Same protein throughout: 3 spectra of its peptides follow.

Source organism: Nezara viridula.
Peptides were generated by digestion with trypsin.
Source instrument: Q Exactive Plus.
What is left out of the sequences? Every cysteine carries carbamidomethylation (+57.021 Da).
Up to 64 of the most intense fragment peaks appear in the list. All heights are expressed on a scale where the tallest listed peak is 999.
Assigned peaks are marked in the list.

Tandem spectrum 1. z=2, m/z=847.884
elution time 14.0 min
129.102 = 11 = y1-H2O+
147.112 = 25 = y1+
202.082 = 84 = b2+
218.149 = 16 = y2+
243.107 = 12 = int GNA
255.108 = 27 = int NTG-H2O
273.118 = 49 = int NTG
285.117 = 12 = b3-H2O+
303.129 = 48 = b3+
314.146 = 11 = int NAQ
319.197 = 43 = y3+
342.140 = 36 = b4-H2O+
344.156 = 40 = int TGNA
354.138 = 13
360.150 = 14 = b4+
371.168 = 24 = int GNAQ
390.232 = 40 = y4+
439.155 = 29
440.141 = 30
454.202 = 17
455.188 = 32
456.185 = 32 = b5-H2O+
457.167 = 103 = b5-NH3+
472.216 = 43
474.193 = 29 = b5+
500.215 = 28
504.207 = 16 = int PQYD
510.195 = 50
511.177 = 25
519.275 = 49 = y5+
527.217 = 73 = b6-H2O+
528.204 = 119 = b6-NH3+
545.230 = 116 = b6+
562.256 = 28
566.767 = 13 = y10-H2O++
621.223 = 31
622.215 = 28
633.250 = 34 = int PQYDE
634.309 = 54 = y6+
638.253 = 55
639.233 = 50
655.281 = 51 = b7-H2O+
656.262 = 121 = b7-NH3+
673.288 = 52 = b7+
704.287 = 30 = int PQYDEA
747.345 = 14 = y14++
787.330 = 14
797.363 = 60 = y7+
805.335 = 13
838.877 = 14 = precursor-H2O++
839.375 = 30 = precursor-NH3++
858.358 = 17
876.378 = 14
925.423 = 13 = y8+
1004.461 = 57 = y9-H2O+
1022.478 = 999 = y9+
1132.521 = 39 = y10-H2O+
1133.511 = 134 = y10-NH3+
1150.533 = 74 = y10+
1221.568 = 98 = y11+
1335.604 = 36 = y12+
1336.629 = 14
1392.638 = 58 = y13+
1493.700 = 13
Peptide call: SNTGNAQPQYDEATAK
Match confidence: 0.99

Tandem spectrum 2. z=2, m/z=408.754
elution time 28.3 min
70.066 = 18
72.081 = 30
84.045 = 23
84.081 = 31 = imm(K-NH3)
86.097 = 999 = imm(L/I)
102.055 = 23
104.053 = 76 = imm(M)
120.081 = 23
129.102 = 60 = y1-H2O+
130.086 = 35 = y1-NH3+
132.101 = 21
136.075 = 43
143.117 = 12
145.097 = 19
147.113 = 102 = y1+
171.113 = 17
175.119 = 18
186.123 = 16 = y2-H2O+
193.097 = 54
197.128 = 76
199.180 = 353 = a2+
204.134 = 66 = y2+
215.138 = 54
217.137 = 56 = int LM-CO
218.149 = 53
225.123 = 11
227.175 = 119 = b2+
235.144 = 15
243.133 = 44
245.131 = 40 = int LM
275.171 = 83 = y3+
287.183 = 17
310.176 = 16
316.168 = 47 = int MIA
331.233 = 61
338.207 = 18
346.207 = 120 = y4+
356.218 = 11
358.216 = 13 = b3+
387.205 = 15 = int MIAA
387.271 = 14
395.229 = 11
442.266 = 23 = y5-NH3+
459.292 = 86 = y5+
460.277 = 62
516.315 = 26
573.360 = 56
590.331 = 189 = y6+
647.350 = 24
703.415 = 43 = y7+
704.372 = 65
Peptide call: LLMIAAGK
Match confidence: 0.99

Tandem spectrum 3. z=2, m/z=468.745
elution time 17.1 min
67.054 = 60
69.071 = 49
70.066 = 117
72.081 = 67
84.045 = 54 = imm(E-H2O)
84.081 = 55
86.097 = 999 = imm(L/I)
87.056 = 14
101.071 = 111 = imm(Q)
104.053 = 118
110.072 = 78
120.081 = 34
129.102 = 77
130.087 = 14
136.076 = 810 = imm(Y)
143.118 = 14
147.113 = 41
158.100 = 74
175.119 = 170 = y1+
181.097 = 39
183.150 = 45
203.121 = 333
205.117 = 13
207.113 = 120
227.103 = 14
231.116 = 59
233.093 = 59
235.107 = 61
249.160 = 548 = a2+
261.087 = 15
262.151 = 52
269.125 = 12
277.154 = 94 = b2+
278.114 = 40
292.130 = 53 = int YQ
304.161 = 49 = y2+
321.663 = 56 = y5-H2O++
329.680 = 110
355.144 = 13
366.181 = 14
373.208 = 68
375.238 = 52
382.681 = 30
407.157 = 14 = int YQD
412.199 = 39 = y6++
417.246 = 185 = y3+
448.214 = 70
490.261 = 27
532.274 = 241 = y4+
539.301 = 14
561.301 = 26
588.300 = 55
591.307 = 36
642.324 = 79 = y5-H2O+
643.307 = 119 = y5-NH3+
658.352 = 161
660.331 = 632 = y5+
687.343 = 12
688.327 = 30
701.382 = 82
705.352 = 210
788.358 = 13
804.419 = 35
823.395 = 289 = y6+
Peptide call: IYQDIER
Match confidence: 0.99
Probable co-eluting peptide: MVNTDLSR (2+), giving 231.12 -> b2+; 262.15 -> y2+; 490.26 -> y4+; 591.31 -> y5+; 705.35 -> y6+; 804.42 -> y7+

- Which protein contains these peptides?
  Glucosidase 2 subunit beta (NEZAVI_LOCUS4670, A0A9P0H061).

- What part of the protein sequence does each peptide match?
  LLMIAAGK (143-150), SNTGNAQPQYDEATAK (346-361), IYQDIER (379-385).

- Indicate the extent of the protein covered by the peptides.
  31 of 518 residues; coverage 6%.